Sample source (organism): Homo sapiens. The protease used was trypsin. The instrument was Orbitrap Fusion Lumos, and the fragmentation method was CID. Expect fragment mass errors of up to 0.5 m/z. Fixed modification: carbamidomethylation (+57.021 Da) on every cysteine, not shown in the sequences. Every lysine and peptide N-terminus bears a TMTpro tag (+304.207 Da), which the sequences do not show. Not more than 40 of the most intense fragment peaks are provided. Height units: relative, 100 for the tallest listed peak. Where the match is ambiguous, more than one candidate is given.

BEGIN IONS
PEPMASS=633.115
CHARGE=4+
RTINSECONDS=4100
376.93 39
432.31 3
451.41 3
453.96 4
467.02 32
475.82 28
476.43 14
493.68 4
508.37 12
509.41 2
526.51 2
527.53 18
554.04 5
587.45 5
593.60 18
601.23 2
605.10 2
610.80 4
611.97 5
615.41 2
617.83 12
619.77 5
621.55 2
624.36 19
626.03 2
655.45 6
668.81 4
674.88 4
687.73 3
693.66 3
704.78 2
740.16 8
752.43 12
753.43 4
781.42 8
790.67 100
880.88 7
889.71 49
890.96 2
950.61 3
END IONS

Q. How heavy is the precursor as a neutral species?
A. (m/z − 1.00728) × 4 = 2528.431 Da.

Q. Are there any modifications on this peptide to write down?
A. No, nothing to report.

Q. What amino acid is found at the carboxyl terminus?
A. K = lysine.

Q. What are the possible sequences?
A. VKDPTEEATPTPFGK (confident, 99%)

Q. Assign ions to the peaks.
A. 790.67 b(9)^2, 889.71 b(11)^2, 376.93 y(4)^2, 475.82 y(6)^2, 476.43 b(3)^2, 617.83 y(9)-NH3^2 or y(9)-H2O^2, 508.37 y(2), 752.43 y(4), 740.16 b(8)^2, 655.45 y(3), 753.43 y(4) iso1, 451.41 y(1), 950.61 y(6), 509.41 y(2) iso1

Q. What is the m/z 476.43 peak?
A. The peak at m/z 476.43 is the ion b(3)^2, which here means the first 3 residues (VKD), charge 2+.

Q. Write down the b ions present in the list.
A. b3, b8, b9 and b11.

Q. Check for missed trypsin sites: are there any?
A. 1; cleavage was missed after K2.